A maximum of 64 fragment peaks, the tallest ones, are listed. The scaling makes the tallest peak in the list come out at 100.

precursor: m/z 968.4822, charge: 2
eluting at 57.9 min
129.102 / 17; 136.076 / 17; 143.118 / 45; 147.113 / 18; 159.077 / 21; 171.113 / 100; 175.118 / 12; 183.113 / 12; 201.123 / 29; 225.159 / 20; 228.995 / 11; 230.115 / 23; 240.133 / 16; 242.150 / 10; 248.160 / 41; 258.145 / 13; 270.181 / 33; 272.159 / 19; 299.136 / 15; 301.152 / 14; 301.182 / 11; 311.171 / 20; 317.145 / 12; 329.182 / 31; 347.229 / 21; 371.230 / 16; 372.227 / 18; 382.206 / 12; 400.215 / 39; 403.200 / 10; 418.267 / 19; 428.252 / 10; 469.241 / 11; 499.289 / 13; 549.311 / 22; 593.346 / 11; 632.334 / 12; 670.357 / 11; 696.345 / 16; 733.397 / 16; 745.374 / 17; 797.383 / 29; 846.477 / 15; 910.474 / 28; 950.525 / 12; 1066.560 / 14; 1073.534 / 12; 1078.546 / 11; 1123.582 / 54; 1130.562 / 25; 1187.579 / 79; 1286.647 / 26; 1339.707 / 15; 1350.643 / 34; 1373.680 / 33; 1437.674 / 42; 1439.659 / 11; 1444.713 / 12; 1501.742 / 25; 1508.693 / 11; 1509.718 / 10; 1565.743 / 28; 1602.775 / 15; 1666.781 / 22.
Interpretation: VAVTGASYGGYLTM[Oxidation]MAVTK
Probability: 90%
Also possible: VAVTGASYGGYLTMM[Oxidation]AVTK, 5%
Monoisotopic mass: 1934.9482 Da
Mass error: +0.9 ppm
Bond coverage: 17 of 18
Order not fixed by the main ion series: V1-A2
Annotation (best match): 147.113 = y1, 248.160 = y2, 347.229 = y3, 418.267 = y4, 549.311 = y5, 696.345 = y6, 797.383 = y7, 910.474 = y8, 1073.534 = y9, 1130.562 = y10, 1187.579 = y11, 1350.643 = y12, 1437.674 = y13, 1565.743 = y15, 1666.781 = y16, 171.113 = b2, 270.181 = b3, 371.230 = b4, 428.252 = b5, 499.289 = b6, 129.102 = y1-H2O, 846.477 = y8-CH4SO, 1066.560 = y10-CH4SO, 1123.582 = y11-CH4SO, 1286.647 = y12-CH4SO, 1373.680 = y13-CH4SO, 1444.713 = y14-CH4SO, 1501.742 = y15-CH4SO, 1602.775 = y16-CH4SO, 143.118 = a2, 159.077 = TG internal, 183.113 = VT-H2O internal, 201.123 = VT internal, 230.115 = TGA internal, 240.133 = VTG-H2O internal, 258.145 = VTG internal, 272.159 = AVT internal, 317.145 = TGAS internal, 329.182 = AVTG internal, 403.200 = MAVT internal, 136.076 = imm(Y)

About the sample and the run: Conditions of this sample: organism: Metallosphaera javensis; material: whole cells; treatment: none (host monoculture). Digestion: trypsin. Instrument used: Orbitrap Exploris 480. Fragmentation used: HCD.